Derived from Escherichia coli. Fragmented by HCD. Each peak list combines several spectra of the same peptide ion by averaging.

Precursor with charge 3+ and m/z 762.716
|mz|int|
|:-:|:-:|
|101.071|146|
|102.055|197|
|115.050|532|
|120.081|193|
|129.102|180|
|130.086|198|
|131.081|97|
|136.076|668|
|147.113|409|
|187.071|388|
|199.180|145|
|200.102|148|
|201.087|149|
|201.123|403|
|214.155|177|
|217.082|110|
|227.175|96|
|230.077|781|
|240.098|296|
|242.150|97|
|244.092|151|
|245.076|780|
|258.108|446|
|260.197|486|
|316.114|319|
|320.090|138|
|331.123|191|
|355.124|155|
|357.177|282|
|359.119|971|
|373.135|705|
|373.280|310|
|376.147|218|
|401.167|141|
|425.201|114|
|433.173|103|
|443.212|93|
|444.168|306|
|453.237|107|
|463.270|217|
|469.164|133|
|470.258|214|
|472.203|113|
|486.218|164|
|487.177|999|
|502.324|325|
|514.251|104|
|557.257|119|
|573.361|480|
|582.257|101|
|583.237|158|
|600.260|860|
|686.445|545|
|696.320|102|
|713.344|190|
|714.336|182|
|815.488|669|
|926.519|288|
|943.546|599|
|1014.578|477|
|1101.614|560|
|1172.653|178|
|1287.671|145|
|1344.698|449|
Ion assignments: 147.113 y1; 260.197 y2; 373.280 y3; 502.324 y4; 573.361 y5; 686.445 y6; 815.488 y7; 943.546 y8; 1014.578 y9; 1101.614 y10; 1172.653 y11; 1287.671 y12; 1344.698 y13; 187.071 b2; 714.336 b6; 129.102 y1-H2O; 130.086 y1-NH3; 926.519 y8-NH3; 463.270 y8-H2O(2+); 583.237 b5-H2O; 696.320 b6-H2O; 244.092 internal GDA; 331.123 internal GDAS; 357.177 internal IGDA; 401.167 internal DIGD; 443.212 internal ELAE; 470.258 internal QILD; 101.071 Imm-Q; 102.055 Imm-E
Rank 1: ADE[Carboxy]QILDIGDASAQELAEILK
Probability correct: 99%
Runners-up: none in contention
Mods: carboxylation on E3
Backbone bonds with an ion: 15 of 20
Protein's organism: Escherichia coli